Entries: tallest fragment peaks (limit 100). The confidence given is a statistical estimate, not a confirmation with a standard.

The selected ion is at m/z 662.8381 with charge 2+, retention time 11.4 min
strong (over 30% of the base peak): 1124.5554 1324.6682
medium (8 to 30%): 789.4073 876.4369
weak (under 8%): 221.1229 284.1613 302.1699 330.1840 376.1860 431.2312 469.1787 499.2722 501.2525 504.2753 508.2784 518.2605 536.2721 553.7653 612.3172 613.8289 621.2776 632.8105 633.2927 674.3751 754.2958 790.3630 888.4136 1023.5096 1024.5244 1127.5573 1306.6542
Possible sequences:
  TVTFSN(deam)GLKGDGK 0.99
Intensity explained: 87%
Cleavages seen: 8 of 12
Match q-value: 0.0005
Neutral mass: 1323.662 Da
Residues whose order the peaks leave open: G7-L8, G10-K13
Assigned peaks:
  284.1613 b3-H2O
  302.1699 b3
  376.1860 y4
  431.2312 b4-H2O
  504.2753 y5
  508.2784 a5
  518.2605 b5-H2O
  536.2721 b5
  612.3172 y12(2+)
  633.2927 b6-H2O
  674.3751 y7
  789.4073 y8
  876.4369 y9
  1023.5096 y10
  1124.5554 y11
  1324.6682 p

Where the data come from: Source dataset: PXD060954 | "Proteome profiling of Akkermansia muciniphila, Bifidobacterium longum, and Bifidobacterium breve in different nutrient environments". This sample is of Akkermansia muciniphila ATCC BAA-835 origin. Sample conditions: strain: ATCC BAA-835; treatment: monoculture; medium: BHI base medium; material: cell pellet; time: 24 h. Digestion enzyme: trypsin. What were the spectra measured on? timsTOF Pro.